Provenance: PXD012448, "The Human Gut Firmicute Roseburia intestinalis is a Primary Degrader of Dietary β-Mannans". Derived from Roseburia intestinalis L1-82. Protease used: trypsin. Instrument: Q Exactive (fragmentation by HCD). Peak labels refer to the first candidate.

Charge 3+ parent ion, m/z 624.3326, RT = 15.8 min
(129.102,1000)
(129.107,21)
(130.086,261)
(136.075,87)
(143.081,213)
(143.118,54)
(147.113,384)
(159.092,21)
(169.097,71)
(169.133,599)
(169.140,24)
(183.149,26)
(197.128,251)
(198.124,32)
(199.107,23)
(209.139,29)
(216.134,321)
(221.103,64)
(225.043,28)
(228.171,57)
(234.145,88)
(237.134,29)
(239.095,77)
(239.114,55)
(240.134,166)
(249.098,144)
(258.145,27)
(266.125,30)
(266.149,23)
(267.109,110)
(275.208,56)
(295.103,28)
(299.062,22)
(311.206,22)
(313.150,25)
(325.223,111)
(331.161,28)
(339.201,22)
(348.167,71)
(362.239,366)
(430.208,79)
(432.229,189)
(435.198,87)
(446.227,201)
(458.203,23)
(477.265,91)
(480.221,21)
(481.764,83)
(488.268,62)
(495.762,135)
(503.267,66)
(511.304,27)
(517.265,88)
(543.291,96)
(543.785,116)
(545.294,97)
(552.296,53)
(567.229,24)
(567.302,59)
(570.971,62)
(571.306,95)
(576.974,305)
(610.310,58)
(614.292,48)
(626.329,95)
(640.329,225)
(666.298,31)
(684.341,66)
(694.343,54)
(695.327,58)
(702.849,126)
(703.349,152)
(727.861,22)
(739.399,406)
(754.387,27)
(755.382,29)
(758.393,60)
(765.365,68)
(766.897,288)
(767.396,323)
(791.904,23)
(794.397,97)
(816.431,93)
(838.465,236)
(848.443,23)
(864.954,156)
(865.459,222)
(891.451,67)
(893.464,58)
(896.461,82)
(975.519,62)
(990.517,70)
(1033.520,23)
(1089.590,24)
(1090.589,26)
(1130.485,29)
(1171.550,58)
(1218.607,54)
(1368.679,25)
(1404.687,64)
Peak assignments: 147.113 (y1), 275.208 (y2), 362.239 (y3), 477.265 (y4), 640.329 (y5), 739.399 (y6), 838.465 (y7), 975.519 (y8), 488.268 (y8^2), 552.296 (y9^2), 1218.607 (y10), 1404.687 (y11), 702.849 (y11^2), 766.897 (y12^2), 816.431 (y13^2), 864.954 (y14^2), 576.974 (y14^3), 143.081 (b2), 240.134 (b3), 339.201 (b4), 896.461 (b8), 1033.520 (b9), 517.265 (b9^2), 755.382 (b13^2), 129.102 (y1-H2O), 130.086 (y1-NH3), 543.291 (y9-H2O^2), 543.785 (y9-NH3^2), 311.206 (a4), 313.150 (int. DSK-H2O), 325.223 (int. PVK), 331.161 (int. DSK), 430.208 (int. KWD), 480.221 (int. DQHV), 511.304 (int. PVKW), 567.229 (int. WDQH), 626.329 (int. PVKWD), 754.387 (int. PVKWDQ), 136.075 (immonium Y), 159.092 (immonium W), 703.349 (y11^2 isotope), 767.396 (y12^2 isotope), 865.459 (y14^2 isotope)
Sequences that fit:
1) AAPVKWDQHVVYDSKK | 0.99
Modified residues: none; Calculated mass: 1869.9737 Da; Share of listed intensity explained: 59%; Bond coverage: 14 of 15; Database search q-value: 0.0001; Protein's organism: Roseburia intestinalis; Observed mass: 1869.976 Da